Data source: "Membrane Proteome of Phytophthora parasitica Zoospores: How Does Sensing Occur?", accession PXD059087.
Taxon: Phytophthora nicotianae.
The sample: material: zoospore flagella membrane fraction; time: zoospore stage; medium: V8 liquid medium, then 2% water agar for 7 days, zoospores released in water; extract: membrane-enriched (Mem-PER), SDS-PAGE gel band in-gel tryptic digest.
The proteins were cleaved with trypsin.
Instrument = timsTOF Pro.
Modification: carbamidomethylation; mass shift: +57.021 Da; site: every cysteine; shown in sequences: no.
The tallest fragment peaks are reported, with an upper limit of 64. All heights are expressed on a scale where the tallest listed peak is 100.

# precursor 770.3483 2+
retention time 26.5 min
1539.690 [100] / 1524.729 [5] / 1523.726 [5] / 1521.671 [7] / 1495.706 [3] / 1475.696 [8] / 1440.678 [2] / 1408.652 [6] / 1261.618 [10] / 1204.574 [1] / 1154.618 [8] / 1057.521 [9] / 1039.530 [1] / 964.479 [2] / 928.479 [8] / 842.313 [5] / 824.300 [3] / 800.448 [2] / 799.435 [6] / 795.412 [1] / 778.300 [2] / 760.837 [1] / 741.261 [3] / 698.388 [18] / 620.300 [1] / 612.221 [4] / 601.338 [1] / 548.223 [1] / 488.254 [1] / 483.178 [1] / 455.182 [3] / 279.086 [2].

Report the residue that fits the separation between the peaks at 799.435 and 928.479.
The two peaks differ by 129.044; this matches glutamate (E), residue mass 129.043.

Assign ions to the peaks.
* 279.086 = b_2
* 455.182 = a_4
* 483.178 = b_4
* 488.254 = y_4
* 548.223 = b_5-CH4SO
* 601.338 = y_5
* 612.221 = b_5
* 698.388 = y_6
* 741.261 = b_6
* 799.435 = y_7
* 824.300 = b_7-H2O
* 842.313 = b_7
* 928.479 = y_8
* 1057.521 = y_9
* 1261.618 = y_11
* 1408.652 = y_12
* 1539.690 = precursor

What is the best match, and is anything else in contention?
MM[+15.9949]GFEETPLDTPR - good, 85% or M[+15.9949]MGFEETPLDTPR - speculative, 10%